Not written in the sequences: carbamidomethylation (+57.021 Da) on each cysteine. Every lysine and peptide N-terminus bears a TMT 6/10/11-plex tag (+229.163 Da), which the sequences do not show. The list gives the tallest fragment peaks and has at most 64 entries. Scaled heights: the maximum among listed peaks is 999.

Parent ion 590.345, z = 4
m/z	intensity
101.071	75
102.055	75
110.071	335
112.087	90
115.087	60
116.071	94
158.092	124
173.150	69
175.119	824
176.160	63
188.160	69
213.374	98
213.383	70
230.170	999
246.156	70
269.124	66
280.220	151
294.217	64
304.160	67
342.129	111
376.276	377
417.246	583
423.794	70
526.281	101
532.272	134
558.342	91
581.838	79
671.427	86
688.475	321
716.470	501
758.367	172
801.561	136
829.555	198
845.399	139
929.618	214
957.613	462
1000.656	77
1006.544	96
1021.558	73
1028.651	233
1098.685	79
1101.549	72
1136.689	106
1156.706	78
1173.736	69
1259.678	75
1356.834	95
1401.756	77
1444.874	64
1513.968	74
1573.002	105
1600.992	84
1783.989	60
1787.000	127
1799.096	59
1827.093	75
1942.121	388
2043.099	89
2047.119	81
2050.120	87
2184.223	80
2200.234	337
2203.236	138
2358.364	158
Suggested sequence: KELQAAGKSPEDLER, very high, 99%
Mods: only the fixed ones; Molecular formula: C94[13C]12H179N24[15N]3O32; Intensity explained: 65%; Backbone bonds with an ion: 13 of 14; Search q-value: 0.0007; From protein: Glucose-6-phosphate isomerase (GPI, P06744); Taxon: Homo sapiens; Neutral mass: 2357.351 Da
Matched peaks: intact tag (230.170), y1 (175.119), y3 (417.246), b2 (716.470), b4 (957.613), b12 (1942.121), a2 (688.475), b5 (1028.651), a4 (929.618), b3 (829.555), y6 (758.367), p (2358.364), y7 (845.399), a3 (801.561), y4 (532.272), y1-17 (158.092), int. PED (342.129), a9 (1573.002), imm. R-17 (112.087), b9 (1600.992), b7 (1156.706), y11 (1401.756), a5 (1000.656), y9 (1259.678), imm. E (102.055), b11 (1827.093), imm. Q (101.071), b8 (1513.968), y2 (304.160), b1(2+) (294.217), a11 (1799.096)

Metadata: The sample was taken from Homo sapiens. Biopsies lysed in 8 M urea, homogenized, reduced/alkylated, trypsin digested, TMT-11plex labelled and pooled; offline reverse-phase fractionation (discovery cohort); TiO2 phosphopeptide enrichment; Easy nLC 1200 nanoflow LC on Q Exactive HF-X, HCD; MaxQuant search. Protease: trypsin. Measurements were performed with Q Exactive HF-X as the instrument. Where isotope peaks gave a fragment's charge, it was converted to its singly charged m/z.